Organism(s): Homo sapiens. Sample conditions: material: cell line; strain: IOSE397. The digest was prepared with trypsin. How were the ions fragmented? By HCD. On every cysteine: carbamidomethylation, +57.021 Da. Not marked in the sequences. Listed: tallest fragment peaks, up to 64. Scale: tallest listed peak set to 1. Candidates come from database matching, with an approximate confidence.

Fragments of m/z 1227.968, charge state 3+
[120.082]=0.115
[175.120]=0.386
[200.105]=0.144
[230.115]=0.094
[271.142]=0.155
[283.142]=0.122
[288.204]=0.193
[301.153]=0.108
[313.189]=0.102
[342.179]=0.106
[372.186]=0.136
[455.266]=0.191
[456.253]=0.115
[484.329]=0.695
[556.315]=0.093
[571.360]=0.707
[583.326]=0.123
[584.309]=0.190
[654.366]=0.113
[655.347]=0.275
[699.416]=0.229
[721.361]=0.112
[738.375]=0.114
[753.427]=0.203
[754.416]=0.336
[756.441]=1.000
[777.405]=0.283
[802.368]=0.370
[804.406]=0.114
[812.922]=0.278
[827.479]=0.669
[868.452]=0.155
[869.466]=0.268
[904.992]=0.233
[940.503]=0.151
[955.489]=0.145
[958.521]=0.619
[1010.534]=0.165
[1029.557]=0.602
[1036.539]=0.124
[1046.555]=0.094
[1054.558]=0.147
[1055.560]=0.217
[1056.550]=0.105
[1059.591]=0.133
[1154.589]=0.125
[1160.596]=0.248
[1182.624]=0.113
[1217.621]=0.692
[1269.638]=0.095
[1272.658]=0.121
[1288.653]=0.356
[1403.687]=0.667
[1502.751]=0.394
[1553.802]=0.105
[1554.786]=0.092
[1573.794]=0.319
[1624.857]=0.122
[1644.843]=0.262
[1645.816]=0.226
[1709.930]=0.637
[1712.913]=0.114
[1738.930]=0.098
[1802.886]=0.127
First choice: AQAALQ(deam)AVNSVQSGNLALAASAAAVDAGMAMAGQSPVLR (prob. 80%) or AQAALQAVN(deam)SVQSGNLALAASAAAVDAGMAMAGQSPVLR (prob. 20%)
Localization is not certain.
Taxon: Homo sapiens
Labelled peaks under the best match: y1 = 175.120, y2 = 288.204, y4 = 484.329, y5 = 571.360, y6 = 699.416, y7 = 756.441, y8 = 827.479, y9 = 958.521, y10 = 1029.557, y11 = 1160.596, y12 = 1217.621, y13 = 1288.653, y14 = 1403.687, y15 = 1502.751, y16 = 1573.794, y17 = 1644.843, y19 = 1802.886, b2 = 200.105, b3 = 271.142, b4 = 342.179, b5 = 455.266, b6 = 584.309, b7 = 655.347, b8 = 754.416, b9 = 868.452, b10 = 955.489, b11 = 1054.558, b12 = 1182.624, b13 = 1269.638, b16 = 1553.802, b17 = 1624.857, y9-18 = 940.503, y23-17^2 = 1056.550, b11-18 = 1036.539, a6 = 556.315, internal AAS = 230.115, internal VNS-18 = 283.142, internal VNS = 301.153, internal AAAV = 313.189